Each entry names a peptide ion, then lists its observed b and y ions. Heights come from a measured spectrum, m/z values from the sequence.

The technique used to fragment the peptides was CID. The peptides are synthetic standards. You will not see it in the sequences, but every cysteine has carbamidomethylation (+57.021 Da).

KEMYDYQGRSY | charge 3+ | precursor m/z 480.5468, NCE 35
182.081:9 (y1)
195.096:1 (b3 2+)
213.111:1 (y3 2+)
241.622:2 (y4 2+)
258.145:2 (b2)
269.113:13 (y2)
305.651:40 (y5 2+)
334.141:5 (b5 2+)
387.182:22 (y6 2+)
389.185:36 (b3)
415.673:48 (b6 2+)
425.214:7 (y3)
444.696:6 (y7 2+)
479.702:1 (b7 2+)
482.236:8 (y4)
508.213:2 (b8 2+)
552.249:29 (b4)
586.264:10 (b9 2+)
591.748:3 (y9 2+)
610.294:69 (y5)
629.780:13 (b10 2+)
656.269:2 (y10 2+)
667.276:100 (b5)
773.358:4 (y6)
830.339:43 (b6)
888.385:1 (y7)
958.398:1 (b7)
1051.448:1 (y8)

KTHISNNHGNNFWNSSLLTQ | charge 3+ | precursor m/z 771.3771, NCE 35
230.150:1 (b2)
248.124:5 (y2)
284.166:1 (b5 2+)
341.188:1 (b6 2+)
361.208:1 (y3)
367.209:1 (b3)
398.209:1 (b7 2+)
474.292:1 (y4)
480.293:1 (b4)
495.249:1 (b9 2+)
552.271:1 (b10 2+)
561.324:1 (y5)
567.325:1 (b5)
609.292:2 (b11 2+)
648.356:2 (y6)
681.368:1 (b6)
682.826:4 (b12 2+)
759.360:17 (y13 2+)
775.866:1 (b13 2+)
795.411:1 (b7)
816.382:1 (y14 2+)
832.887:6 (b14 2+)
873.403:1 (y15 2+)
876.404:5 (b15 2+)
916.919:1 (y16 2+)
919.919:7 (b16 2+)
932.470:1 (b8)
948.479:2 (y8)
976.462:38 (b17 2+)
989.491:1 (b9)
1033.004:100 (b18 2+)
1041.991:1 (y18 2+)
1083.527:67 (b19 2+)
1092.515:1 (y19 2+)
1095.547:1 (y9)
1103.534:1 (b10)
1209.590:1 (y10)
1217.577:1 (b11)
1323.633:1 (y11)
1364.645:1 (b12)
1380.654:1 (y12)
1517.713:1 (y13)
1550.725:1 (b13)
1664.768:1 (b14)

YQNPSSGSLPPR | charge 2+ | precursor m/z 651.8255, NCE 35
272.172:6 (y2)
292.129:45 (b2)
357.201:1 (y7 2+)
369.224:98 (y3)
406.172:21 (b3)
449.243:6 (y9 2+)
482.309:9 (y4)
503.225:3 (b4)
506.265:26 (y10 2+)
569.341:5 (y5)
570.294:7 (y11 2+)
590.257:8 (b5)
626.362:12 (y6)
677.289:3 (b6)
713.394:9 (y7)
734.310:2 (b7)
800.426:6 (y8)
821.342:4 (b8)
897.479:100 (y9)
934.427:65 (b9)
1011.522:96 (y10)
1031.479:4 (b10)
1128.532:2 (b11)
1139.580:1 (y11)

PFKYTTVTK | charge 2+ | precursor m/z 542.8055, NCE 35
245.128:24 (b2)
248.160:11 (y2)
275.166:1 (y5 2+)
319.171:1 (b5 2+)
347.229:3 (y3)
356.697:1 (y6 2+)
369.695:1 (b6 2+)
373.223:12 (b3)
419.229:1 (b7 2+)
420.745:18 (y7 2+)
448.277:8 (y4)
469.753:2 (b8 2+)
494.279:33 (y8 2+)
536.287:11 (b4)
549.324:13 (y5)
637.334:3 (b5)
712.388:100 (y6)
738.382:3 (b6)
837.451:14 (b7)
840.483:95 (y7)
938.498:12 (b8)
987.551:23 (y8)

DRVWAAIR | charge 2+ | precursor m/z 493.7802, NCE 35
175.119:7 (y1)
272.135:4 (b2)
279.145:1 (b4 2+)
288.203:2 (y2)
308.682:1 (y5 2+)
314.664:1 (b5 2+)
350.182:1 (b6 2+)
358.216:1 (y6 2+)
359.240:2 (y3)
371.204:2 (b3)
430.277:7 (y4)
436.267:100 (y7 2+)
557.283:2 (b4)
616.357:12 (y5)
628.320:3 (b5)
699.357:8 (b6)
715.425:9 (y6)
812.441:8 (b7)
871.526:1 (y7)

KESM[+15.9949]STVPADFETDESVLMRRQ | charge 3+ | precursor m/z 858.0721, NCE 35
258.145:3 (b2)
290.126:1 (b5 2+)
303.178:2 (y2)
345.177:2 (b3)
352.205:1 (y5 2+)
390.184:1 (b7 2+)
445.255:4 (y7 2+)
459.279:1 (y3)
474.229:1 (b9 2+)
492.212:1 (b4)
509.777:13 (y8 2+)
567.290:1 (y9 2+)
579.244:2 (b5)
590.319:2 (y4)
605.276:1 (b11 2+)
617.814:6 (y10 2+)
680.292:2 (b6)
682.335:3 (y11 2+)
703.403:2 (y5)
720.322:3 (b13 2+)
755.870:38 (y12 2+)
777.835:4 (b14 2+)
779.360:18 (b7)
802.472:3 (y6)
813.383:11 (y13 2+)
842.356:14 (b15 2+)
848.902:19 (y14 2+)
876.413:3 (b8)
885.872:3 (b16 2+)
889.504:6 (y7)
897.428:100 (y15 2+)
946.962:26 (y16 2+)
947.450:26 (b9)
991.949:5 (b18 2+)
997.486:20 (y17 2+)
1018.546:8 (y8)
1041.002:21 (y18 2+)
1057.469:3 (b19 2+)
1062.477:10 (b10)
1114.520:12 (y19 2+)
1133.573:3 (y9)
1135.519:5 (b20 2+)
1158.036:28 (y20 2+)
1209.546:3 (b11)
1213.570:39 (b21 2+)
1222.557:25 (y21 2+)
1234.621:2 (y10)
1338.588:1 (b12)
1363.663:1 (y11)
1439.636:1 (b13)
1510.732:2 (y12)
1554.663:3 (b14)
1625.759:1 (y13)
1683.705:1 (b15)
1793.849:1 (y15)
1869.806:1 (b17)

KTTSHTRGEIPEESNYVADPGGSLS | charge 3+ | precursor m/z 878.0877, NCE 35
306.166:1 (y3)
328.672:1 (b6 2+)
331.198:1 (b3)
363.187:1 (y4)
406.722:1 (b7 2+)
418.230:1 (b4)
420.209:1 (y5)
435.233:1 (b8 2+)
517.262:20 (y6)
555.289:1 (b5)
556.296:8 (b10 2+)
632.289:5 (y7)
656.336:1 (b6)
669.344:1 (b12 2+)
703.326:4 (y8)
733.865:3 (b13 2+)
777.381:4 (b14 2+)
802.394:3 (y9)
812.437:1 (b7)
834.403:9 (b15 2+)
915.935:10 (b16 2+)
965.457:18 (y10)
965.469:18 (b17 2+)
988.963:1 (y19 2+)
998.501:1 (b9)
1000.987:25 (b18 2+)
1039.487:1 (y20 2+)
1058.501:100 (b19 2+)
1079.500:1 (y11)
1107.027:1 (b20 2+)
1111.585:1 (b10)
1135.538:3 (b21 2+)
1151.533:1 (y22 2+)
1164.049:6 (b22 2+)
1166.532:1 (y12)
1207.565:17 (b23 2+)
1208.638:8 (b11)
1252.580:1 (y24 2+)
1295.575:1 (y13)
1337.681:1 (b12)
1424.618:1 (y14)
1466.723:1 (b13)
1521.670:3 (y15)
1553.755:1 (b14)
1830.862:1 (b16)

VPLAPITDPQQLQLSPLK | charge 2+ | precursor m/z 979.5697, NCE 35
310.213:1 (b3)
357.250:5 (y3)
381.250:13 (b4)
444.282:6 (y4)
478.302:1 (b5)
557.366:3 (y5)
576.343:3 (y10 2+)
591.386:5 (b6)
633.856:1 (y11 2+)
684.380:2 (y12 2+)
685.424:5 (y6)
692.434:3 (b7)
740.922:1 (y13 2+)
789.448:61 (y14 2+)
798.508:4 (y7)
807.461:26 (b8)
824.967:25 (y15 2+)
881.509:1 (y16 2+)
904.514:1 (b9)
926.567:3 (y8)
930.035:21 (y17 2+)
1032.572:1 (b10)
1054.625:1 (y9)
1151.678:87 (y10)
1160.631:2 (b11)
1266.705:26 (y11)
1273.715:3 (b12)
1367.753:32 (y12)
1401.774:2 (b13)
1480.837:5 (y13)
1514.858:5 (b14)
1577.890:100 (y14)
1601.890:4 (b15)
1648.927:6 (y15)
1698.943:1 (b16)
1762.011:4 (y16)
1812.027:1 (b17)
1859.064:1 (y17)